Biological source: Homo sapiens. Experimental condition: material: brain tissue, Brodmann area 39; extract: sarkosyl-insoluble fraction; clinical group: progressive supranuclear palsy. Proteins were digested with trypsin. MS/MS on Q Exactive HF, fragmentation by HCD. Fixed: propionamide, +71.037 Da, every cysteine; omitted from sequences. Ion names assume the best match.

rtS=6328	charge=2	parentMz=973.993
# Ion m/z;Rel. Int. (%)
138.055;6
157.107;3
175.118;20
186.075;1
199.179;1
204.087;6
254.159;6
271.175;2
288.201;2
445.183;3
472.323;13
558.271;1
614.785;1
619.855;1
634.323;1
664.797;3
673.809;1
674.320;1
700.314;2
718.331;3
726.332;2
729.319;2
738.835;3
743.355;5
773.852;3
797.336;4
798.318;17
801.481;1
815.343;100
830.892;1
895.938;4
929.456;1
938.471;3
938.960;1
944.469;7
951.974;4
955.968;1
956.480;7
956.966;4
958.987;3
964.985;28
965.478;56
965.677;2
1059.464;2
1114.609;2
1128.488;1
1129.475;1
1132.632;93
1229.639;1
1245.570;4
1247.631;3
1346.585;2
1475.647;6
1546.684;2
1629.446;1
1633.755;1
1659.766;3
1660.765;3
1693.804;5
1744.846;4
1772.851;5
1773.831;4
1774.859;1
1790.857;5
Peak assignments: 175.118: y1, 288.201: y2, 472.323: y4, 801.481: y7, 1132.632: y10, 1693.804: y15, 1790.857: y16, 895.938: y16^2, 254.159: b2, 700.314: b6, 815.343: b7, 1059.464: b9, 1245.570: b11, 673.809: b12^2, 1475.647: b13, 1546.684: b14, 773.852: b14^2, 1659.766: b15, 1772.851: b16, 157.107: y1-H2O, 271.175: y2-NH3, 1114.609: y10-H2O, 1229.639: y11-H2O, 1773.831: y16-NH3, 797.336: b7-H2O, 798.318: b7-NH3, 1128.488: b10-H2O, 1129.475: b10-NH3, 664.797: b12-H2O^2, 729.319: b13-H2O^2, 964.985: prec-H2O^2, 965.478: prec-NH3^2, 1660.765: b15+i
Peptide call: RPSANCDPFSVTEALIR
Assignment confidence: 0.99
Modified residues: only the fixed ones | Explained intensity: 83% | Bond coverage: 12 of 16 | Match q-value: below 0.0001 | Precursor neutral mass: 1945.971 Da | Order not shown by the fragments: S3-C6, P8-F9